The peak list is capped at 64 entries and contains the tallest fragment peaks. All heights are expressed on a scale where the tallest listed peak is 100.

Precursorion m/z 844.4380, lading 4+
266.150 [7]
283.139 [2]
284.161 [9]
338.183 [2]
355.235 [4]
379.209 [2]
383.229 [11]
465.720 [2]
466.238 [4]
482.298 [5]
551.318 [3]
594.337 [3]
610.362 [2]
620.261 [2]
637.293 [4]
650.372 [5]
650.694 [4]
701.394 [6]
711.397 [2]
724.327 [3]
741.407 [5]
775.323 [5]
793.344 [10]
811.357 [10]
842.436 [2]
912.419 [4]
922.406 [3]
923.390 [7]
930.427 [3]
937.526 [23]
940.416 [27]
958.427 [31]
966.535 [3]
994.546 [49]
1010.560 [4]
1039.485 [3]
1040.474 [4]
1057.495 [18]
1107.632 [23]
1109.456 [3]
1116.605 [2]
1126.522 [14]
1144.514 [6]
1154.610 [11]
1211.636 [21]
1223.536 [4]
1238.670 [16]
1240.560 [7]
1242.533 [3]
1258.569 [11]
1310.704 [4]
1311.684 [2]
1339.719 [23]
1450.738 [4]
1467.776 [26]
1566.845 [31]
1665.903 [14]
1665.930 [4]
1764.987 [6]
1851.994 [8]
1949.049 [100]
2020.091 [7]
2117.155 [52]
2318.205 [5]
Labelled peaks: 266.150: internal-PAP, 283.139: internal-NPA, 284.161: internal-PSV, 338.183: y2, 379.209: b3, 383.229: internal-PSVV, 466.238: y3, 482.298: internal-PSVVV, 551.318: internal-PAPSVV, 594.337: y4, 620.261: b5-NH3, 637.293: b5, 724.327: b6, 741.407: y5, 793.344: b7-H2O, 811.357: b7, 930.427: a8, 937.526: y7, 940.416: b8-H2O, 958.427: b8, 966.535: y17-NH3++, 994.546: y8, 1010.560: y18++, 1039.485: b9-H2O, 1040.474: b9-NH3, 1057.495: b9, 1107.632: y9, 1126.522: b10-H2O, 1144.514: b10, 1238.670: y10, 1240.560: b11-H2O, 1258.569: b11, 1339.719: y11, 1450.738: y12-NH3, 1467.776: y12, 1566.845: y13, 1665.903: y14, 1764.987: y15, 1851.994: y16, 1949.049: y17, 2020.091: y18, 2117.155: y19, 2318.205: y21
Peptide: QLHEESSFVSNPAPSVVVQTMLGPVFKQYR
Certainty: confident, 98%
Mass error: +3.0 ppm | Matched intensity: 86% | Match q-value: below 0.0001 | Protein's organism: Sordaria macrospora | Precursor neutral mass: 3373.723 Da | Stretches of unproven order: Q1-H3, P24-V25, Y29-R30

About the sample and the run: Source species: Sordaria macrospora. Protease for the digest: trypsin.